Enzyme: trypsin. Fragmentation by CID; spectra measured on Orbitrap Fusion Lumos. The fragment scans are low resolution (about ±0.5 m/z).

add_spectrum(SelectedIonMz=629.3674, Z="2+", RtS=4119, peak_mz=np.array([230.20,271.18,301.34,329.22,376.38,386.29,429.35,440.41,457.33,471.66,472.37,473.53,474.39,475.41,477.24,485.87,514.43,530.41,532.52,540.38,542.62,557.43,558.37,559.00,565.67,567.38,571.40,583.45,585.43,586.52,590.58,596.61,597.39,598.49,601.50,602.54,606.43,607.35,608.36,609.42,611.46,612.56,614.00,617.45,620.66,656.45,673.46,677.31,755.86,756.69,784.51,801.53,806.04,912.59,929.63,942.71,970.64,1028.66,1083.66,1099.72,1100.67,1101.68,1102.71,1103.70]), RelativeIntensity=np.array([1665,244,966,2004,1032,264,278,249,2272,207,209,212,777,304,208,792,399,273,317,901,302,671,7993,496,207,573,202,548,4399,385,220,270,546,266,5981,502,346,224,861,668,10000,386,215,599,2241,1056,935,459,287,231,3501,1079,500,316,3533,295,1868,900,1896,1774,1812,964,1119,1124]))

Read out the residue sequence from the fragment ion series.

A precursor at m/z 629.3674 with charge 2+ means a neutral mass of 1256.720 Da.

The y ladder begins at 19.018 (water plus a proton) and is read from the C-terminus:
y(n) 474.39: +455.37 = a gap of unknown composition
y(n) 673.46: +199.07 = a gap that could be A + Q
y(n) 801.53: +128.07 = Q
y(n) 929.63: +128.10 = Q
From: last y ion; to: whole peptide (MH+); difference: 328.10 = V with the terminal +229.16

b-ion series, N-terminus onward, starting at 1.007 (a proton):
b1 329.22: +328.21 = V with the terminal +229.16
b2 457.33: +128.11 = Q
b3 585.43: +128.10 = Q
b4 656.45: +71.02 = A
b5 784.51: +128.06 = Q
b6 970.64: +186.13 = W
b7 1083.66: +113.02 = L/I
Spacing between the final b ion and MH+ minus water: 156.06 = R

The spectrum matches (tmt)-VQQAQWLR, whose calculated mass is 1256.719 Da. The masses do not tell L from I, so that choice is not read from the ladders.

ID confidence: high, 99%
Fragment ions: 271.18 (y2-NH3); 301.34 (a1); 329.22 (b1); 429.35 (a2); 440.41 (b2-NH3); 457.33 (b2); 474.39 (y3); 475.41 (y3 iso1); 557.43 (a3); 567.38 (b3-H2O); 585.43 (b3); 586.52 (b3 iso1); 620.66 (precursor-H2O^2); 656.45 (b4); 673.46 (y5); 784.51 (b5); 801.53 (y6); 912.59 (y7-NH3); 929.63 (y7); 970.64 (b6); 1083.66 (b7)